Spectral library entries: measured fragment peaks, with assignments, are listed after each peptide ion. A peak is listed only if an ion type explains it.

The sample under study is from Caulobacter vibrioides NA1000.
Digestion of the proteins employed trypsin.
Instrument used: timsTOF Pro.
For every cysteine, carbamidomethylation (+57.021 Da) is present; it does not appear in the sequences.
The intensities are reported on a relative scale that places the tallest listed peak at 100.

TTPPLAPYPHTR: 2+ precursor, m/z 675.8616
282.179/1 <internal-PLA>
308.195/3 <internal-PPL>
379.235/3 <internal-PPLA>
673.345/1 <y(5)>
753.363/2 <y(6)-NH3>
770.393/9 <y(6)>
841.428/5 <y(7)>
954.518/1 <y(8)>
1051.572/10 <y(9)>
1130.602/3 <y(10)-H2O>
1148.622/100 <y(10)>
ID confidence: 0.99

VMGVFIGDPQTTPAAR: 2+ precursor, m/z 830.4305
288.138/52 <b(3)>
359.210/55 <a(4)>
387.205/20 <b(4)>
414.245/31 <y(4)>
506.279/23 <a(5)>
515.290/15 <y(5)>
534.276/53 <b(5)>
598.323/62 <y(6)-H2O>
616.352/16 <y(6)>
647.357/28 <b(6)>
819.410/20 <b(8)>
841.450/100 <y(8)>
1013.501/83 <y(10)>
1126.571/17 <y(11)>
1273.652/33 <y(12)>
ID confidence: 0.99

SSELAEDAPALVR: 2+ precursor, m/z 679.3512
274.184/11 <y(2)>
286.101/35 <b(3)-H2O>
304.112/22 <b(3)>
316.114/10 <internal-AED>
417.198/31 <b(4)>
470.222/18 <b(5)-H2O>
488.232/19 <b(5)>
555.360/66 <y(5)>
592.321/9 <y(11)²⁺>
617.275/7 <b(6)>
626.395/59 <y(6)>
670.342/9 <prec-H2O²⁺>
732.304/12 <b(7)>
741.423/100 <y(7)>
803.343/21 <b(8)>
870.463/87 <y(8)>
941.505/82 <y(9)>
1054.596/24 <y(10)>
ID confidence: 0.99

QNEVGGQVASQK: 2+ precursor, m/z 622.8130
225.096/3 <b(2)-H2O>
243.108/3 <b(2)>
342.177/5 <internal-VGGQ>
355.123/34 <b(3)-NH3>
362.203/22 <y(3)>
372.150/8 <b(3)>
433.242/17 <y(4)>
453.208/7 <b(4)-H2O>
454.191/6 <b(4)-NH3>
471.223/4 <b(4)>
528.238/3 <b(5)>
532.303/7 <y(5)>
568.238/4 <b(6)-NH3>
585.264/5 <b(6)>
642.366/2 <y(6)-H2O>
660.359/3 <y(6)>
695.312/8 <b(7)-H2O>
717.385/19 <y(7)>
757.381/6 <y(8)-NH3>
774.408/100 <y(8)>
794.375/4 <b(8)-H2O>
795.352/2 <b(8)-NH3>
855.463/4 <y(9)-H2O>
865.430/3 <b(9)-H2O>
873.480/28 <y(9)>
984.498/5 <y(10)-H2O>
1002.526/4 <y(10)>
1116.567/3 <y(11)>
ID confidence: 0.99